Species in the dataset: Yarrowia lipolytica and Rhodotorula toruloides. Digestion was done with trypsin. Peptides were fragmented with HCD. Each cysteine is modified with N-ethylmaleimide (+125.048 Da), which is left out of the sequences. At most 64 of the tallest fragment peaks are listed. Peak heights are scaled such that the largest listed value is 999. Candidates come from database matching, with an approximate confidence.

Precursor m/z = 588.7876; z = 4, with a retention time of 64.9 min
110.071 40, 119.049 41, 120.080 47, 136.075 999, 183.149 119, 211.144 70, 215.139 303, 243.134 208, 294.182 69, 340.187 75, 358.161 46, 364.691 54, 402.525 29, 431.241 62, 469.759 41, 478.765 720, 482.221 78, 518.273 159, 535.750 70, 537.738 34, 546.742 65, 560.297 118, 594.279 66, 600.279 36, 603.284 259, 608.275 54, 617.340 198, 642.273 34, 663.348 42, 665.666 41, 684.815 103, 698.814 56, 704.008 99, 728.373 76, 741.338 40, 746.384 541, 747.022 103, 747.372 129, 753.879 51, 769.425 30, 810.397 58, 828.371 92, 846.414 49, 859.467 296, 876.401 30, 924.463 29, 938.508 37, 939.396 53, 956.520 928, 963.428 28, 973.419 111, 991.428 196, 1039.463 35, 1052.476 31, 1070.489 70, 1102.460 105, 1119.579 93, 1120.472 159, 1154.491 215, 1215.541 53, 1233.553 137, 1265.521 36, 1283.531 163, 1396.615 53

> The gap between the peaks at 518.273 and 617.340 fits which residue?
For a gap of 99.067, the match is valine (V), with residue mass 99.068.

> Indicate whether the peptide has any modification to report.
Negative.

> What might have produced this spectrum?
IEDFGVHANSYYPLEVSHFK
Estimated probability: 0.99
Alternative assignments: none close

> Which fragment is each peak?
ion	m/z
immonium H	110.071
immonium F	120.080
immonium Y	136.075
PL-CO internal	183.149
PL internal	211.144
a2	215.139
b2	243.134
y2	294.182
PLE internal	340.187
b3	358.161
y6-H2O++	364.691
y3	431.241
y8-H2O++	469.759
y8++	478.765
y4	518.273
b10++	535.750
y9++	560.297
b11-H2O++	608.275
y5	617.340
PLEVSH internal	663.348
y17+++	665.666
b12++	698.814
y18+++	704.008
y6-H2O	728.373
y6	746.384
y19+++	747.022
y14++	846.414
y7	859.467
y16++	924.463
y8-H2O	938.508
y8	956.520
b10-H2O	1052.476
b10	1070.489
y9	1119.579
b11-H2O	1215.541
b11	1233.553
b12	1396.615

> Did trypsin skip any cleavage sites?
None.

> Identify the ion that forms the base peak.
m/z 136.075 is immonium Y: the immonium ion of tyrosine.

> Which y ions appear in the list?
y2, y3, y4, y5, y6, y7, y8, y9, y14, y16, y17, y18 and y19.

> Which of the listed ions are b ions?
b2, b3, b10, b11 and b12.